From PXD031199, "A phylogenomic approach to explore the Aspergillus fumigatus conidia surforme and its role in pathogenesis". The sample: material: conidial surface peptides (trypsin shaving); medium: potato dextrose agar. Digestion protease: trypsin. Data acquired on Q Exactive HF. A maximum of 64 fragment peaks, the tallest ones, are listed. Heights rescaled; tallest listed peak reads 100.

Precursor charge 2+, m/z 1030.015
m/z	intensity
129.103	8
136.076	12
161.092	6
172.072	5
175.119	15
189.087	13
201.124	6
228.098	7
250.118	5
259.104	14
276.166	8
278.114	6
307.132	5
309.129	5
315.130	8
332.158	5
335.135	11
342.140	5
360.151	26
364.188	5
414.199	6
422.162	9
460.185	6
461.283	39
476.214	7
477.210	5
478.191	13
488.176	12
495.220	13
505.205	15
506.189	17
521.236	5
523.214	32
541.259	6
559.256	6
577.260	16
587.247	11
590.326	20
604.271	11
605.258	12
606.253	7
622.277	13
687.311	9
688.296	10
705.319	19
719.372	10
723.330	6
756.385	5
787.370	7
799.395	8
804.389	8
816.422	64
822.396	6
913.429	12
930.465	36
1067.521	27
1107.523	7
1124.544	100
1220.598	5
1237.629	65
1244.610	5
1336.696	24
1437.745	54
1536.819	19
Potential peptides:
* TSGNYVTVIGHNPEEGKTR (prob. 99%)
Mods: none
Monoisotopic mass: 2058.0130 Da
Backbone bonds with an ion: 15 of 18
Neutral mass: 2058.015 Da
Assignments: y(1) = 175.12, y(2) = 276.17, y(4) = 461.28, y(5) = 590.33, y(6) = 719.37, y(7) = 816.42, y(8) = 930.47, y(9) = 1067.52, y(10) = 1124.54, y(11) = 1237.63, y(12) = 1336.70, y(13) = 1437.75, y(14) = 1536.82, b(2) = 189.09, b(4) = 360.15, b(5) = 523.21, b(6) = 622.28, b(7) = 723.33, b(8) = 822.40, y(7)-NH3 = 799.40, y(8)-NH3 = 913.43, y(10)-NH3 = 1107.52, y(11)-NH3 = 1220.60, b(3)-H2O = 228.10, b(4)-H2O = 342.14, b(5)-H2O = 505.21, b(5)-NH3 = 506.19, b(6)-H2O = 604.27, b(6)-NH3 = 605.26, b(7)-H2O = 705.32, b(8)-H2O = 804.39, a(2) = 161.09, a(4) = 332.16, a(5) = 495.22, GN internal = 172.07, VT internal = 201.12, NY-CO internal = 250.12, SGN internal = 259.10, NY internal = 278.11, GHN internal = 309.13, GNY internal = 335.14, YVT internal = 364.19, PEEGK internal = 541.26, Imm-Y = 136.08